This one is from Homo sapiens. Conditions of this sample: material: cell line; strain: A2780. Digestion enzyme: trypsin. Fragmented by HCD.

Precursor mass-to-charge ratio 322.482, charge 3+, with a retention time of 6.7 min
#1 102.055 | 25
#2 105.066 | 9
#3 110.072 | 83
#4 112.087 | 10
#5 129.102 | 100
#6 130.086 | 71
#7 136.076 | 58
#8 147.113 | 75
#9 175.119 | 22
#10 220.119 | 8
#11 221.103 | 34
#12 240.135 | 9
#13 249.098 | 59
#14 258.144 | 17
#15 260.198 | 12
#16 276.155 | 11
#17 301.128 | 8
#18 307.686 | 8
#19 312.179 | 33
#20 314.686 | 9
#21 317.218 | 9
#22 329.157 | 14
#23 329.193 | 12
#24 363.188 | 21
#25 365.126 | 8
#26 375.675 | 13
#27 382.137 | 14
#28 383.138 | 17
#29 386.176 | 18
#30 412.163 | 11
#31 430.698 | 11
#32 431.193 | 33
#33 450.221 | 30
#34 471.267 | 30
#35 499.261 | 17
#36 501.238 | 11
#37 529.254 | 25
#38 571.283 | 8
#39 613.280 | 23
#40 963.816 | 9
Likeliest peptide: SQHYSSEK
Confidence in the match: almost certain, 99%
Other candidates: none in contention
Calculated mass: 964.4250 Da
Cleavages seen: 6 of 7
From protein: Monocarboxylate transporter 1 (SLC16A1, P53985)
Location: 290-297
Taxon: Homo sapiens
Measured neutral mass: 964.424 Da
Order taken from the database: S1-Q2
Matched peaks: {"147.11": "y(1) +K", "276.16": "y(2) +E", "363.19": "y(3) +S", "450.22": "y(4) +S", "613.28": "y(5) +Y", "375.68": "y(6)++ +H", "129.10": "y(1)-H2O", "130.09": "y(1)-NH3", "258.14": "y(2)-H2O", "430.70": "y(7)-H2O++", "431.19": "y(7)-NH3++", "301.13": "internal HY", "102.06": "immonium E", "110.07": "immonium H", "136.08": "immonium Y"}